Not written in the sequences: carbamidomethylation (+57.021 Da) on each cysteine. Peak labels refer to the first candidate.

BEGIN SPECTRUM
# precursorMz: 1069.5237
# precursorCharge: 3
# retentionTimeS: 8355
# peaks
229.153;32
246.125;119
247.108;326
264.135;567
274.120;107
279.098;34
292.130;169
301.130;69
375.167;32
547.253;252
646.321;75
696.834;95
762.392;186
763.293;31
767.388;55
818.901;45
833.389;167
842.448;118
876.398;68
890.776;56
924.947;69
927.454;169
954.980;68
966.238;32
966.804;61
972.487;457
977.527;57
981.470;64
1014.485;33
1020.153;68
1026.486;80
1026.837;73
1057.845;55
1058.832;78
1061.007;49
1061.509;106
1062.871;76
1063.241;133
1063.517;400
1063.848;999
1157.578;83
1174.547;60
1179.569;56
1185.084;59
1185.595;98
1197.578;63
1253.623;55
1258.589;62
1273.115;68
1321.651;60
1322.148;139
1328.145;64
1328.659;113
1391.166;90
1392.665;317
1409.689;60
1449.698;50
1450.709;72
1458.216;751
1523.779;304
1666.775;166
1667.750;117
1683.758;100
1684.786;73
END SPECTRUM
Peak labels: {"1063.848": "precursor-NH3 3+", "1458.216": "y25 2+", "264.135": "a2", "972.487": "y25 3+", "1063.517": "precursor-H2O 3+", "1523.779": "y13", "547.253": "y4", "762.392": "y13 2+", "292.130": "b2", "833.389": "b14-H2O 2+", "1322.148": "b23-NH3 2+", "842.448": "y7", "274.120": "b2-H2O", "1061.509": "b18-NH3 2+", "1157.578": "y20 2+", "646.321": "y5", "1026.837": "y26 3+", "301.130": "int. HY", "876.398": "b7-NH3", "954.980": "y17 2+", "1197.578": "y10", "1174.547": "b20-NH3 2+", "1409.689": "y24 2+", "1321.651": "b23-H2O 2+", "1179.569": "y10-H2O", "1449.698": "y25-NH3 2+", "1061.007": "b18-H2O 2+", "279.098": "int. YD", "375.167": "int. PYN"}
Leading candidate: QYPYNNLYLERGGDPTKEPEPVVHYDI (0.90)
Mods: none; Formula: C146H212N36O46; Calculated monoisotopic mass: 3205.5356 Da; Precursor error: +4.2 ppm; Explained intensity: 64%; Cleavages seen: 10 of 26; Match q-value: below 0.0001; Source protein: NADH dehydrogenase [ubiquinone] 1 beta subcomplex subunit 8, mitochondrial (Ndufb8, Q9D6J5); Observed mass: 3205.549 Da

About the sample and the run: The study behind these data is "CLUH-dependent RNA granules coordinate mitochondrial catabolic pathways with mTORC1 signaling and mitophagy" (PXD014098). Sample from Mus musculus. The sample was digested using trypsin. Spectra from Q Exactive, fragmentation method HCD.